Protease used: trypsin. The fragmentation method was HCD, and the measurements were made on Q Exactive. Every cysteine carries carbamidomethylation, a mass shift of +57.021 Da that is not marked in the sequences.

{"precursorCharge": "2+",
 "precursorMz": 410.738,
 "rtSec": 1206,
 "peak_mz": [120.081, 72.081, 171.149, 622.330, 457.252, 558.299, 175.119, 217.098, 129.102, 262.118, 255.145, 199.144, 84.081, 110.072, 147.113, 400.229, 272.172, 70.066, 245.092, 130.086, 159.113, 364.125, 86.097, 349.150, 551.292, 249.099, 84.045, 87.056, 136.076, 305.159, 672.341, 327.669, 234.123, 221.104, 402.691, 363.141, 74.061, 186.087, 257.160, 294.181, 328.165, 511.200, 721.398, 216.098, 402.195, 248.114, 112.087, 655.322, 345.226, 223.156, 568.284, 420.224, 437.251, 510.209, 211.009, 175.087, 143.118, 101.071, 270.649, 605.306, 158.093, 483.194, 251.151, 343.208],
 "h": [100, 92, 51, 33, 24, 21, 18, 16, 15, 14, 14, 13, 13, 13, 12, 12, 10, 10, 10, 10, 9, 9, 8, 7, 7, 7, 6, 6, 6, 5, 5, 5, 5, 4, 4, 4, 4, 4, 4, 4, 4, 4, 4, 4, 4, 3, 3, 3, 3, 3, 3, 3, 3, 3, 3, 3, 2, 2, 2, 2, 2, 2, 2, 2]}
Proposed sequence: VVANYVR
Assignment confidence: high
Share of listed intensity explained: 37% | Bond coverage: 5 of 6 | Measured neutral mass: 819.461 Da | Residues whose order the peaks leave open: Y5-V6
Interpreted peaks: 175.12 (y1) | 437.25 (y3) | 551.29 (y4) | 622.33 (y5) | 721.40 (y6) | 199.14 (b2) | 158.09 (y1-17) | 257.16 (y2-17) | 420.22 (y3-17) | 605.31 (y5-17) | 171.15 (a2) | 349.15 (int(ANY)) | 72.08 (V immonium) | 87.06 (N immonium) | 112.09 (R-17 immonium) | 136.08 (Y immonium)